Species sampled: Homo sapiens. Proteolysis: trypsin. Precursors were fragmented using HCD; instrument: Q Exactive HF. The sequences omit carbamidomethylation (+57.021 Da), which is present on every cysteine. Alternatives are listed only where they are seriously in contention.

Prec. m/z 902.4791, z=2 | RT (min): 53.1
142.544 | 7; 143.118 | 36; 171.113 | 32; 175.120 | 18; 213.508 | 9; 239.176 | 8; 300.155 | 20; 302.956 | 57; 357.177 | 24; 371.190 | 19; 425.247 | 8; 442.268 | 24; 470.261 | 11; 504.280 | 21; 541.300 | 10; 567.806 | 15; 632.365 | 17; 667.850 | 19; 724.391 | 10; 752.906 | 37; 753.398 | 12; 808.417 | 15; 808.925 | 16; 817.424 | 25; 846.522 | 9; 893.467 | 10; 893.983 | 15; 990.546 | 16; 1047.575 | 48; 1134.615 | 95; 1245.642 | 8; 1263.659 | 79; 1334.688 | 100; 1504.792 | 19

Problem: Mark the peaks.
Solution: 143.118 a2, 171.113 b2, 175.120 y1, 300.155 b3, 357.177 b4, 371.190 int. EGLA, 442.268 a5, 470.261 b5, 504.280 y4, 541.300 b6, 567.806 y11^2+, 632.365 y5, 667.850 y13^2+, 724.391 y14^2+, 752.906 y15^2+, 808.417 y16-18^2+, 808.925 y16-17^2+, 817.424 y16^2+, 893.467 p-18^2+, 990.546 y9, 1047.575 y10, 1134.615 y11, 1245.642 y12-18, 1263.659 y12, 1334.688 y13, 1504.792 y15

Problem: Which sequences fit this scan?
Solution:
  AVEGLAESGGSTLKSIER (99%)

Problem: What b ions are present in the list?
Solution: b2, b3, b4, b5 and b6.

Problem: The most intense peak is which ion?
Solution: m/z 1334.688 represents y13, namely the last 13 residues (AESGGSTLKSIER), charge 1+.

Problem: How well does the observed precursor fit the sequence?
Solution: Theory gives m/z 902.4760; the error is then +3.5 ppm.